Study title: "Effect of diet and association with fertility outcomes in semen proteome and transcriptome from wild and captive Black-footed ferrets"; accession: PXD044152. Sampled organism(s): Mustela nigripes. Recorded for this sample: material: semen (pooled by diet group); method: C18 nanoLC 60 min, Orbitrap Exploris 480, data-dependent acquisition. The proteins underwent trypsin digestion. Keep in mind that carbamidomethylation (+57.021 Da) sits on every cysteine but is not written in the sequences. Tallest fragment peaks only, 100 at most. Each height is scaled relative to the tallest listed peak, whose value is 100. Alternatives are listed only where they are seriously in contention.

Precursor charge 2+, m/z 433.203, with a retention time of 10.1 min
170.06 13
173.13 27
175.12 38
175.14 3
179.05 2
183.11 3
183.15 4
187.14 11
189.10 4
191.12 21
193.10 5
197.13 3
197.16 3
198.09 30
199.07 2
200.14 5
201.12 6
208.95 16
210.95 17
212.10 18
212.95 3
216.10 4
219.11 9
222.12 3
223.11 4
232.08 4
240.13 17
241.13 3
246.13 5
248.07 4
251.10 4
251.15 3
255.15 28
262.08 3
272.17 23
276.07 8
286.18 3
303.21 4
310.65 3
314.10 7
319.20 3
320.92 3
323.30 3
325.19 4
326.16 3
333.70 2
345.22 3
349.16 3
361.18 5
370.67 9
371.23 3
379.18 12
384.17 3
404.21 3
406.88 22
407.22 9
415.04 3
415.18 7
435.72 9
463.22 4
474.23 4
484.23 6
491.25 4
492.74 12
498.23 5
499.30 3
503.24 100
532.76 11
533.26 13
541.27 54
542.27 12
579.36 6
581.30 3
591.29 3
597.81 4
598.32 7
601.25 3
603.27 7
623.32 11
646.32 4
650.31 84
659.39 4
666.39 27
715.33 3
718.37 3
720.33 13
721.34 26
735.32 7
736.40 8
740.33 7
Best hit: GSAFACPR, 0.99
Mods: only the fixed ones
Elemental formula: C36H56N12O11S
Calculated mass: 864.3912 Da
Bonds covered: 5 of 7
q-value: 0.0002
Neutral mass: 864.391 Da
Labelled peaks: {"175.12": "y1", "272.17": "y2", "503.24": "y4", "650.31": "y5", "721.34": "y6", "361.18": "y6^2", "216.10": "b3", "255.15": "y2-17", "415.18": "y3-17", "198.09": "b3-18"}